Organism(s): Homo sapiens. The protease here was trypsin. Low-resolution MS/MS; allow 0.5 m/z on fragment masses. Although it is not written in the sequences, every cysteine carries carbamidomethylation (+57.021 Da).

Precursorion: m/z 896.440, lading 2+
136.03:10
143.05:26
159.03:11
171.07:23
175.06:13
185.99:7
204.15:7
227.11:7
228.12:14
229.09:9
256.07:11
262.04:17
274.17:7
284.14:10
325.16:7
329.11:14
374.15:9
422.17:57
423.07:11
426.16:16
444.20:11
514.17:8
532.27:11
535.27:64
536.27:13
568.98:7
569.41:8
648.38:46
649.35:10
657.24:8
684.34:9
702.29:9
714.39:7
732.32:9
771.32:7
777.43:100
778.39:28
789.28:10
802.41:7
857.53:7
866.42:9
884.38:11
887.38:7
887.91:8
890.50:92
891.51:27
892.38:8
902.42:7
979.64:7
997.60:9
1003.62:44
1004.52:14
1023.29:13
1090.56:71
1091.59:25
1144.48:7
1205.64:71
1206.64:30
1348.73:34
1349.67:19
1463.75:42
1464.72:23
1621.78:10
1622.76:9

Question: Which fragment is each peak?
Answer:
| m/z | ion |
|---|---|
| 143.05 | a2 |
| 171.07 | b2 |
| 175.06 | y1 |
| 228.12 | b3 |
| 262.04 | y2 |
| 329.11 | b4 |
| 422.17 | y3 |
| 423.07 | y3+i |
| 426.16 | b5-H2O |
| 444.20 | b5 |
| 535.27 | y4 |
| 536.27 | y4+i |
| 569.41 | b6-H2O |
| 648.38 | y5 |
| 649.35 | y5+i |
| 684.34 | b7-H2O |
| 702.29 | b7 |
| 732.32 | y12^2 |
| 771.32 | b8-H2O |
| 777.43 | y6 |
| 778.39 | y6+i |
| 789.28 | b8 |
| 802.41 | y14-H2O^2 |
| 884.38 | b9-H2O |
| 887.38 | precursor-H2O^2 |
| 890.50 | y7 |
| 891.51 | y7+i |
| 902.42 | b9 |
| 1003.62 | y8 |
| 1004.52 | y8+i |
| 1090.56 | y9 |
| 1091.59 | y9+i |
| 1144.48 | b11 |
| 1205.64 | y10 |
| 1206.64 | y10+i |
| 1348.73 | y11 |
| 1349.67 | y11+i |
| 1463.75 | y12 |
| 1464.72 | y12+i |
| 1621.78 | y14 |
| 1622.76 | y14+i |

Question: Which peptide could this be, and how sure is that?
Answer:
1. GLGTDE(+14.02)DSLIEIICSR, probability 90%

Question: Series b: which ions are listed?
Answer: b2, b3, b4, b5, b7, b8, b9 and b11.

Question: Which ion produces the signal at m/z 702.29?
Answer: At m/z 702.29: b7, corresponding to the first 7 residues (GLGTDED), charge 1+.

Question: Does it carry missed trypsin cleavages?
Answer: No missed sites.

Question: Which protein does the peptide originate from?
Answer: Annexin A2 (ANXA2, P07355), residues 120 to 135 (other genes whose proteins hold it: 1).